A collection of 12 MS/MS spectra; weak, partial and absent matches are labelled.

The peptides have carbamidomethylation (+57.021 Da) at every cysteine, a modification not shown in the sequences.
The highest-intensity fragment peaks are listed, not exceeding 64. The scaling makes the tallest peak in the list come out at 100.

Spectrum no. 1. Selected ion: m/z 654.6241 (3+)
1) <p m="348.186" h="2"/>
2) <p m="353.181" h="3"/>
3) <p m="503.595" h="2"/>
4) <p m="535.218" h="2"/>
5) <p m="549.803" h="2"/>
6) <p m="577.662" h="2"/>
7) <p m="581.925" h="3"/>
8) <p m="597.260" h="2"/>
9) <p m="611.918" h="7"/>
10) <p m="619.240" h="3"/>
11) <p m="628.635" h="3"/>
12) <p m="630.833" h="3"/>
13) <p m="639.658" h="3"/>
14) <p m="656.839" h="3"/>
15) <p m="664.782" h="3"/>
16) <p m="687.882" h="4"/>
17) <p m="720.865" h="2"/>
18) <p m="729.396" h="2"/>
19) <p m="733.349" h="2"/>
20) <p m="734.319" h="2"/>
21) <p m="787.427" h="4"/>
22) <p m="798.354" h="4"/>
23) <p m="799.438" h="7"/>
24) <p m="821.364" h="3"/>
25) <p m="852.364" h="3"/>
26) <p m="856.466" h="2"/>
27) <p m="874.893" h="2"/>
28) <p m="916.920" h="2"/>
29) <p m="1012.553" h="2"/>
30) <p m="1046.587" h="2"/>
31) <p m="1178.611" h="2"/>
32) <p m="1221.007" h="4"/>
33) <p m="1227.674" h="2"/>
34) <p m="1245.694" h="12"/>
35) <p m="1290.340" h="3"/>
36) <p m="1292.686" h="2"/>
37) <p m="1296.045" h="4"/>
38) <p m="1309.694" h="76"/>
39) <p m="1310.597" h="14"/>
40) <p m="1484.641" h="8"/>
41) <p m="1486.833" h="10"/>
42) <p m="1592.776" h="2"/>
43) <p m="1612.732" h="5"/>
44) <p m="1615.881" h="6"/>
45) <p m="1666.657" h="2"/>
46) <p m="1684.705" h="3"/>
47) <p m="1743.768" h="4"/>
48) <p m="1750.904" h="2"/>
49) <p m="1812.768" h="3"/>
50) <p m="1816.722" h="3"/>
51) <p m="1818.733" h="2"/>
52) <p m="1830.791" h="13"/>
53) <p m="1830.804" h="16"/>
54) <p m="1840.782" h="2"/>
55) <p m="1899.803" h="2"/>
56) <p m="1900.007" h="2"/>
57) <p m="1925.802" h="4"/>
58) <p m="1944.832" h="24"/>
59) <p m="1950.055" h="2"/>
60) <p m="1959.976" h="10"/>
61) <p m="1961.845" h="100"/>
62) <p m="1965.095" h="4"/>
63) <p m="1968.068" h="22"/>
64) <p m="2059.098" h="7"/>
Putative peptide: MSMKEVDEQMLNVQNK and a potassium ion in place of a proton (+37.956 Da), position not fixed by the fragments (confidence 40%)
Explained peaks: 1484.641: y12, 1612.732: y13, 1743.768: y14, 581.925: y14+++, 1830.804: y15, 734.319: y12-NH3++, 798.354: y13-NH3++, 1961.845: precursor

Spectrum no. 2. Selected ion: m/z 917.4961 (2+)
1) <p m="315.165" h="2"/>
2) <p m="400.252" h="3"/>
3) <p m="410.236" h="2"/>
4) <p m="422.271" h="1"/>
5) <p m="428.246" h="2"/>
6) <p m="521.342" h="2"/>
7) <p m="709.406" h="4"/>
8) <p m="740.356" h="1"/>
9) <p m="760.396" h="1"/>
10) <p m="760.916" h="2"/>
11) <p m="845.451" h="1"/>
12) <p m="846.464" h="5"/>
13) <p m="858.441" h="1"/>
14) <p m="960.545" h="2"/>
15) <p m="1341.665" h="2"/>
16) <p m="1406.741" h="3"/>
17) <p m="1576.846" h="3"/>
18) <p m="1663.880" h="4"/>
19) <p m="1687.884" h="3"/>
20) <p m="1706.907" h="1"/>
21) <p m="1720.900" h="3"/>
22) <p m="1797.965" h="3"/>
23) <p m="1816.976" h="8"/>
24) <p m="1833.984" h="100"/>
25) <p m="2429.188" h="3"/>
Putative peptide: LGSGISSSSVLHGMVFKK (confidence 99%)
Calculated mass: 1832.9819 Da
Protein's organism: Homo sapiens
Order not fixed by the main ion series: S6-L11, G13-M14, F16-K17
Explained peaks: 422.271: y3, 521.342: y4, 709.406: y6, 846.464: y7, 1406.741: y13, 1576.846: y15, 1663.880: y16, 1720.900: y17, 315.165: b4, 428.246: b5, 1687.884: b17, 410.236: b5-H2O, 400.252: a5, 1833.984: precursor

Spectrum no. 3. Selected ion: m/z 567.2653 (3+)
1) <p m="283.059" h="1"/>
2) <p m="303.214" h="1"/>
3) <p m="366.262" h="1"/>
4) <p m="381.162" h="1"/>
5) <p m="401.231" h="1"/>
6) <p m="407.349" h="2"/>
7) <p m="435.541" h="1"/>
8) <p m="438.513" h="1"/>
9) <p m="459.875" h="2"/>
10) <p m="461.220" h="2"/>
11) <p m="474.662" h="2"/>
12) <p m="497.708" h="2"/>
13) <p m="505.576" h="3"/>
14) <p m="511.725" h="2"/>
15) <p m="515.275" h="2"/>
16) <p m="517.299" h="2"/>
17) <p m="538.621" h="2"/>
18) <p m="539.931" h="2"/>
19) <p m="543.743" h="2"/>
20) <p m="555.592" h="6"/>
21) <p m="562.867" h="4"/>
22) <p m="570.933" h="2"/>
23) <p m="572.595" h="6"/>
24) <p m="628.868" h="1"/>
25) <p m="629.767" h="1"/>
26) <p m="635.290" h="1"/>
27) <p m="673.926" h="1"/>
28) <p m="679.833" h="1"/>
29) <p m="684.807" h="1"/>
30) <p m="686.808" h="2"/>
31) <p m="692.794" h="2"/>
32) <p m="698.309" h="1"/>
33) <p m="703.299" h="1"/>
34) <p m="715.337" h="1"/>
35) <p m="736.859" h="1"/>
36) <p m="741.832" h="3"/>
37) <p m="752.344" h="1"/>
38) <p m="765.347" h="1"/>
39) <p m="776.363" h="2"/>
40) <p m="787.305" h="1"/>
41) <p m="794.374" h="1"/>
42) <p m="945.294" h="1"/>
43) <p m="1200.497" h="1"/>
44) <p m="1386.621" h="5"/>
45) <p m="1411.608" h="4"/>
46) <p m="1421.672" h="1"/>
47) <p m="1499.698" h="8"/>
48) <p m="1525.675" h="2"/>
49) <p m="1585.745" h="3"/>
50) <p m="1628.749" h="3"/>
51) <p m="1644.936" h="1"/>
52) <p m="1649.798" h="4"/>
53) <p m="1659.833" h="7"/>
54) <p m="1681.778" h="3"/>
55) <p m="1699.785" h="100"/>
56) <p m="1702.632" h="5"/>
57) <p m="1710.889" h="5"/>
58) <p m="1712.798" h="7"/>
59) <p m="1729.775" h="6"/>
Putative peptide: AELGKDLQEPEFSAK, carrying a calcium ion in place of two protons (+37.947 Da) at an undetermined site (confidence 40%)
Explained peaks: 1386.621: y12, 1499.698: y13, 1628.749: y14, 765.347: b7, 511.725: b9++, 698.309: b12++, 741.832: b13++, 684.807: y12-H2O++, 1699.785: precursor

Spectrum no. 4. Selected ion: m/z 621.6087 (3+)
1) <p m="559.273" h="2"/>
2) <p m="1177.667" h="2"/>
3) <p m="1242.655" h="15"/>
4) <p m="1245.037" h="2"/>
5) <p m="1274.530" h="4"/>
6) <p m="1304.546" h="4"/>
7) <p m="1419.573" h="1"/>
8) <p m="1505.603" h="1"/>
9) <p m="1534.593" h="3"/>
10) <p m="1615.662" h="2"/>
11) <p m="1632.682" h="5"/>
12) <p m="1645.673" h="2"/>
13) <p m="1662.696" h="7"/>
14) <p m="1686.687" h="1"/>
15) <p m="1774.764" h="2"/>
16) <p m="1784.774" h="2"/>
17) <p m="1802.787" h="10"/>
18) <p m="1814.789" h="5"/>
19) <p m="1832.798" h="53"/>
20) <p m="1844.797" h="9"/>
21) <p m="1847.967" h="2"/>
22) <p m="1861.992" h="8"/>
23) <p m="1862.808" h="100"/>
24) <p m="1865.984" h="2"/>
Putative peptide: none found

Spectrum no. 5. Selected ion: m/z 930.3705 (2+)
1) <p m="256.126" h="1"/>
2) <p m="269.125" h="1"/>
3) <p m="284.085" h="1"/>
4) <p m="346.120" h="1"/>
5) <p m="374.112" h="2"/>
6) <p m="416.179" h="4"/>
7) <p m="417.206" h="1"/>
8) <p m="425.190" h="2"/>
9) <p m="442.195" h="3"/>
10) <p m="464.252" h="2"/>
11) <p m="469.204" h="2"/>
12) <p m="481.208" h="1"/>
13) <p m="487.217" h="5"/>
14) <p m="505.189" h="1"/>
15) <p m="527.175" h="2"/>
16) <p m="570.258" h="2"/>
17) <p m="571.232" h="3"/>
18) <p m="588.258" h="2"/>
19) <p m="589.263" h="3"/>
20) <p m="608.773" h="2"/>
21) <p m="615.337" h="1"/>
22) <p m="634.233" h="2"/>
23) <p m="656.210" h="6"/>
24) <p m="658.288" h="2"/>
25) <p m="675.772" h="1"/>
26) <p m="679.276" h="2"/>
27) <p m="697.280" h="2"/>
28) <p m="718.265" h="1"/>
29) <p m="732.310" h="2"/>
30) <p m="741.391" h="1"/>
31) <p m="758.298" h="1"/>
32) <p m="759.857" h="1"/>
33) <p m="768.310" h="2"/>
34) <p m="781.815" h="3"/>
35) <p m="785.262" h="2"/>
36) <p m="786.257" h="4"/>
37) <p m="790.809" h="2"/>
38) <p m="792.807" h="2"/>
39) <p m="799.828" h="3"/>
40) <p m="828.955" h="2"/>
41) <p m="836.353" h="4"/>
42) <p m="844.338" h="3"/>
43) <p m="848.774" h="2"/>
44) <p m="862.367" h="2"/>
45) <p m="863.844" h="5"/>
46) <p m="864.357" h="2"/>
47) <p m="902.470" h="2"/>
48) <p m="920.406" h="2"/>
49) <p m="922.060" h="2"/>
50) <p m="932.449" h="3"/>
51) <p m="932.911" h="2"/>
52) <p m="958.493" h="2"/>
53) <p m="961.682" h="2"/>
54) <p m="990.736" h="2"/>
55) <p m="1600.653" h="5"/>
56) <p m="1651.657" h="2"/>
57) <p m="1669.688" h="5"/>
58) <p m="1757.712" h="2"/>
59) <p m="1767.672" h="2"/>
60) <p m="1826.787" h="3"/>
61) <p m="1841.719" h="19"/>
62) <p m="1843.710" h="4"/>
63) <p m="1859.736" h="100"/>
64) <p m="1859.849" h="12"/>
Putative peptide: TAENATSGETLEENEAGD, carrying a sodium ion in place of a proton (+21.982 Da) at an undetermined site (confidence 40%)
Explained peaks: 284.085: y3, 527.175: y5, 656.210: y6, 785.262: y7, 416.179: b4, 487.217: b5, 588.258: b6, 732.310: b8, 469.204: b5-H2O, 570.258: b6-H2O, 571.232: b6-NH3, 844.338: b9-NH3, 1859.736: precursor

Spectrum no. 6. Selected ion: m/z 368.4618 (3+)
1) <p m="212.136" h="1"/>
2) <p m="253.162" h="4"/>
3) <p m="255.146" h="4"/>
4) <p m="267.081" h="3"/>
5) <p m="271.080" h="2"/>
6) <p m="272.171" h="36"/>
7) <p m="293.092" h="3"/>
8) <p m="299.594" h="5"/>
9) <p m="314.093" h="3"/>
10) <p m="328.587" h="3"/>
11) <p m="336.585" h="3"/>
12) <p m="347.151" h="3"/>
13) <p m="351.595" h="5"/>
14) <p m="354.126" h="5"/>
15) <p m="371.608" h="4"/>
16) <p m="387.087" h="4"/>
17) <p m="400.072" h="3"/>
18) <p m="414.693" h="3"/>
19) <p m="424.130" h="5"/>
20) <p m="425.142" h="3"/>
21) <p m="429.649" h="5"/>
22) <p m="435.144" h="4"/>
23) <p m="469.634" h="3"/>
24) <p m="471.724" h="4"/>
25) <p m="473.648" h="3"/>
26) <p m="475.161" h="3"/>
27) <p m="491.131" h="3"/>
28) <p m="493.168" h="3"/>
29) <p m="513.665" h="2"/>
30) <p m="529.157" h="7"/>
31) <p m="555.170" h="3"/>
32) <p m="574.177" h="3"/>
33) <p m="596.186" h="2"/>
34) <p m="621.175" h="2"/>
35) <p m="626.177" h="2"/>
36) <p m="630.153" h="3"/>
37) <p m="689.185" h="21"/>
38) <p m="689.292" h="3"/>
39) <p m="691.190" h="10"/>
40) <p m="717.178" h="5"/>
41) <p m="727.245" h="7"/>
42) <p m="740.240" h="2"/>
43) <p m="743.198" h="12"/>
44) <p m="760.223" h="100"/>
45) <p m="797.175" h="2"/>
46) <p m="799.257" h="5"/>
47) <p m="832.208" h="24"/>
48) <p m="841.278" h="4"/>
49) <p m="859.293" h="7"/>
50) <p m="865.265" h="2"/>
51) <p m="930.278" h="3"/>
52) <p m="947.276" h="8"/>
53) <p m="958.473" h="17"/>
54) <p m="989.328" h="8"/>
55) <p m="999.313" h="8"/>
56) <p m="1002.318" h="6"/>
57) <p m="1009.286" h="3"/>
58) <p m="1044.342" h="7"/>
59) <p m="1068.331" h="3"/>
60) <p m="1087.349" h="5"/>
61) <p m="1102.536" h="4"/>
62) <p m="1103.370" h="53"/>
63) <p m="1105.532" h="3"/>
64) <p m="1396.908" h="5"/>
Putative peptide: NMMAACDPR + a calcium ion in place of two protons (+37.947 Da) (site open) (confidence 90%)
Explained peaks: 272.171: y2, 425.142: y3, 293.092: y4++, 727.245: y6, 429.649: y7++, 989.328: y8, 832.208: b7, 255.146: y2-NH3, 841.278: y7-NH3, 1103.370: precursor

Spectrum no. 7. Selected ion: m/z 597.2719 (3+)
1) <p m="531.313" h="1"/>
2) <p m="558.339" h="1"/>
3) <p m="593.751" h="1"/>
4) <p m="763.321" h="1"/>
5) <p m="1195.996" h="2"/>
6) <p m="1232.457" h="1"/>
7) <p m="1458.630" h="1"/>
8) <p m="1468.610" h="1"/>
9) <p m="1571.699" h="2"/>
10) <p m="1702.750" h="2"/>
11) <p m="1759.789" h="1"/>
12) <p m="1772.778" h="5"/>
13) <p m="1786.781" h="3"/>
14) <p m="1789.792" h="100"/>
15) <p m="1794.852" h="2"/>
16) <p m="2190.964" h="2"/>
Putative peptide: SMLEVNYPMENGIVR and a calcium ion in place of two protons (+37.947 Da), position not fixed by the fragments (confidence 40%)
Explained peaks: 558.339: y5, 1458.630: y12, 1571.699: y13, 1702.750: y14, 1232.457: b10, 1789.792: precursor

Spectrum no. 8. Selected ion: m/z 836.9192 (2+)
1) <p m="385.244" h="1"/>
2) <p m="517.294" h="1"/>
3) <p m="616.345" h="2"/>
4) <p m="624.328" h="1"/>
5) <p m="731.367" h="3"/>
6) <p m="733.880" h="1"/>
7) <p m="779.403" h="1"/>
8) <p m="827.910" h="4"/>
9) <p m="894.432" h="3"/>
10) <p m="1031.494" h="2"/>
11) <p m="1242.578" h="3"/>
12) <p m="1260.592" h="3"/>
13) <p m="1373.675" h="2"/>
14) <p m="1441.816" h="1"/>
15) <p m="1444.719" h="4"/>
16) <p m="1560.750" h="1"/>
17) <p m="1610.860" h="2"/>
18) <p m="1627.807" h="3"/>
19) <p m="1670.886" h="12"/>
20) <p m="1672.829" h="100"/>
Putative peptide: LDALQTHYDELQAR (confidence 99%)
Calculated mass: 1671.8216 Da
Protein's organism: Homo sapiens
Order not fixed by the main ion series: L1-D2, Q5-T6, E10-R14
Explained peaks: 616.345: y5, 731.367: y6, 894.432: y7, 1031.494: y8, 1260.592: y10, 1373.675: y11, 1444.719: y12, 779.403: b7, 1242.578: y10-H2O, 624.328: b6-H2O, 827.910: precursor-H2O++, 1672.829: precursor

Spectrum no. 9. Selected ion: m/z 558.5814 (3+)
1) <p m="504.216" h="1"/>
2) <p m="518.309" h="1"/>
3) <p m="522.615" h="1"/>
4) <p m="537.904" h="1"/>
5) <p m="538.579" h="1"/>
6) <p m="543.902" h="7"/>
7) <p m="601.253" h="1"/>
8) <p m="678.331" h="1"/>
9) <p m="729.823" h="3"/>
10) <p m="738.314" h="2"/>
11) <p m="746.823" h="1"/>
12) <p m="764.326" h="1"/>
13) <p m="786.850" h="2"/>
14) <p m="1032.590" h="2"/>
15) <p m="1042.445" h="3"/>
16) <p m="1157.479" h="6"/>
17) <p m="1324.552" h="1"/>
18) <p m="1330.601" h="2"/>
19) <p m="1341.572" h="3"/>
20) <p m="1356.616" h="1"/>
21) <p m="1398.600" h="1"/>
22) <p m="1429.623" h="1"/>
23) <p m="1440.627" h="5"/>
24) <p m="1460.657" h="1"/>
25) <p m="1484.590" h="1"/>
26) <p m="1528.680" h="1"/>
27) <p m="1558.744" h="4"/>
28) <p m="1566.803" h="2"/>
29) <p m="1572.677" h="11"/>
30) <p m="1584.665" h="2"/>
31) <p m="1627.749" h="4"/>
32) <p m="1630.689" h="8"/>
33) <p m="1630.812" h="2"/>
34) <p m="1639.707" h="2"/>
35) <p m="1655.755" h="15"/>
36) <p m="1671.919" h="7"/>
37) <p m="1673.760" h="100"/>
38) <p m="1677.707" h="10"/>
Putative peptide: TPEVDDEALEKFDK with a potassium ion in place of a proton (+37.956 Da) (unlocalised) (confidence 40%)
Explained peaks: 738.314: y12++, 1572.677: y13, 786.850: y13++, 764.326: b13++

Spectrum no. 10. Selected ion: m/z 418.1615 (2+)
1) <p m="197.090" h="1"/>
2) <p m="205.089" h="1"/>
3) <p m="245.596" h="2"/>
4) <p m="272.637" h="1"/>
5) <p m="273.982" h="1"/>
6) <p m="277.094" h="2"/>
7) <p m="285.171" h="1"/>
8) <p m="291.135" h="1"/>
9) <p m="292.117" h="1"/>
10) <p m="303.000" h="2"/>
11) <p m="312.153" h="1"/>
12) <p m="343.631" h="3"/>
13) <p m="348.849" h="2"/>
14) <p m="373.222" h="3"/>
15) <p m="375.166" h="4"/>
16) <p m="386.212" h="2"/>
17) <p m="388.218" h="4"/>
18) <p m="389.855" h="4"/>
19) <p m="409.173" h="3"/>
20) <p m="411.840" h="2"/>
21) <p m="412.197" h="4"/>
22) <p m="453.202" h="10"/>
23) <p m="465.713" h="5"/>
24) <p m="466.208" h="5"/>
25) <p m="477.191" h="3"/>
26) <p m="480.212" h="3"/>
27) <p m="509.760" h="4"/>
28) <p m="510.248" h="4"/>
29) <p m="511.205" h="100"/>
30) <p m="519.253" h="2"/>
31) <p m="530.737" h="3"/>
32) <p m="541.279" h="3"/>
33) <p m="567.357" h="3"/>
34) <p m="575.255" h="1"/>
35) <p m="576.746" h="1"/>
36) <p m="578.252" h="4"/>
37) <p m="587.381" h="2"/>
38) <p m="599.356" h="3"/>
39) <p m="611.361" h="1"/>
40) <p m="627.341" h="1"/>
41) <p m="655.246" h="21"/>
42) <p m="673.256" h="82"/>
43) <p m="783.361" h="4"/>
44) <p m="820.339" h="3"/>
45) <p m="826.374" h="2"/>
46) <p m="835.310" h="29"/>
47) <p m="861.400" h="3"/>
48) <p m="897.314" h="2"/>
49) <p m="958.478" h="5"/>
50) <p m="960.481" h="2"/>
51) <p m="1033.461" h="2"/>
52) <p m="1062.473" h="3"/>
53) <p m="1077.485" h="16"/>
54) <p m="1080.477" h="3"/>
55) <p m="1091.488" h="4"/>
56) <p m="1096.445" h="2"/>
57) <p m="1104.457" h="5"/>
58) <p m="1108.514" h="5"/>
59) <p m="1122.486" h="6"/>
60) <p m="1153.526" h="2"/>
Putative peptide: no reliable match

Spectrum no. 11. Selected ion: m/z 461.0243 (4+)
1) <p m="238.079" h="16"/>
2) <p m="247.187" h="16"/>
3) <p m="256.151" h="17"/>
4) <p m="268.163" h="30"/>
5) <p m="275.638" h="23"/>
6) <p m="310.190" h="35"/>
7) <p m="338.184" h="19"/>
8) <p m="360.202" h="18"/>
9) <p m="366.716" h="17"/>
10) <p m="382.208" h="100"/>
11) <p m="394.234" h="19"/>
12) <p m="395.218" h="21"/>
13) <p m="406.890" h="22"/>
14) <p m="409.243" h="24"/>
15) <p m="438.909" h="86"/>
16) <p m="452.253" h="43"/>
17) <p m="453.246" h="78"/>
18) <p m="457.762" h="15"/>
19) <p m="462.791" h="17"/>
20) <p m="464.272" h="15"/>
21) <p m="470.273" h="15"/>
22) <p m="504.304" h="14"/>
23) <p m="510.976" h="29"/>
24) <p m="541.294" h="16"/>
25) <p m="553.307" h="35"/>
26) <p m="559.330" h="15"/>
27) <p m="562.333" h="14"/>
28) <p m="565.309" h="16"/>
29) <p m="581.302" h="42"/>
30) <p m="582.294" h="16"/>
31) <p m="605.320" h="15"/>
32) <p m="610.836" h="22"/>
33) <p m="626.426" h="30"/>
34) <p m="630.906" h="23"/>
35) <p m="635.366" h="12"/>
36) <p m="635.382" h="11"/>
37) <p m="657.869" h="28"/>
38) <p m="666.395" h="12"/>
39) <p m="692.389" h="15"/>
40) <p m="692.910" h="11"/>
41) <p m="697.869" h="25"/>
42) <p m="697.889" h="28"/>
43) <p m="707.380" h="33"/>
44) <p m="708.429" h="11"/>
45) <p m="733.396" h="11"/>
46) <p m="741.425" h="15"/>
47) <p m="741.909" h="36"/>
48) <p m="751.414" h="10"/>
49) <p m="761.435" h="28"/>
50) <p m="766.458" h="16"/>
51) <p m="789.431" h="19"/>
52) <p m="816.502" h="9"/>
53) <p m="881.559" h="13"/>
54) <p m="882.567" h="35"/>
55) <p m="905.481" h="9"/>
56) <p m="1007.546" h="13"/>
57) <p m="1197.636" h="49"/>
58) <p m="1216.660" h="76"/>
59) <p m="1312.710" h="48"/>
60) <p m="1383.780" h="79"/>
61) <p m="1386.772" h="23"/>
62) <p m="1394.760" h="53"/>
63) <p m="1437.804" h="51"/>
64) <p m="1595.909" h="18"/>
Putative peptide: QVTAAQLHLRD[Dehydrated]PVAIVK (confidence 55%); else QVT[Dehydrated]AAQLHLRDPVAIVK (confidence 5%)
Explained peaks (first sequence): 626.426: y6, 1312.710: b12, 741.909: b14++, 1595.909: b15, 382.208: b4-H2O, 453.246: b5-H2O, 581.302: b6-H2O, 582.294: b6-NH3, 1197.636: b11-H2O, 1394.760: b13-NH3, 697.889: b13-NH3++, 733.396: b14-NH3++, 268.163: int(PVA)

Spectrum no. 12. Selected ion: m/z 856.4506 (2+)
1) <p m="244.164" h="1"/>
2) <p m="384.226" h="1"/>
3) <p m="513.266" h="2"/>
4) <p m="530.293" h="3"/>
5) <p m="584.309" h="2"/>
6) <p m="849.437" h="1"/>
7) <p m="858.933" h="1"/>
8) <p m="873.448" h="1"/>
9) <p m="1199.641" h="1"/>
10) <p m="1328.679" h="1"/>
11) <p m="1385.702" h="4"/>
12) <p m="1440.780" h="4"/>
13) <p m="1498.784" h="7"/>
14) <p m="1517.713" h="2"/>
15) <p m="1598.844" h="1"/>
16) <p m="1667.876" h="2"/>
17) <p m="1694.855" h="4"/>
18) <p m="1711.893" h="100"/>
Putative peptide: NVLGEAQKLNDSQAPK (confidence 90%)
Calculated mass: 1710.8901 Da
Protein's organism: Staphylococcus aureus
Order not fixed by the main ion series: N1-V2, Q7-D11, S12-A14, P15-K16
Explained peaks: 244.164: y2, 530.293: y5, 1199.641: y11, 1328.679: y12, 1385.702: y13, 1498.784: y14, 384.226: b4, 513.266: b5, 584.309: b6, 1711.893: precursor

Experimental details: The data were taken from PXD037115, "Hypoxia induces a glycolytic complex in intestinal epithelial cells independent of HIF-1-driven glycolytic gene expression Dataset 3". Derived from Homo sapiens. The study asks how hypoxia promotes glycolysis beyond HIF-1-driven transcription of glycolytic enzymes. Rate-limiting glycolytic enzymes were immunoprecipitated from Caco-2 intestinal epithelial cells kept in normoxia or hypoxia (1% O2), and their interactomes were analysed by mass spectrometry. Protease: trypsin. The experiment used Q Exactive as its mass spectrometer. Multiply charged fragments may be listed at their singly charged m/z, since the data were charge-deconvoluted.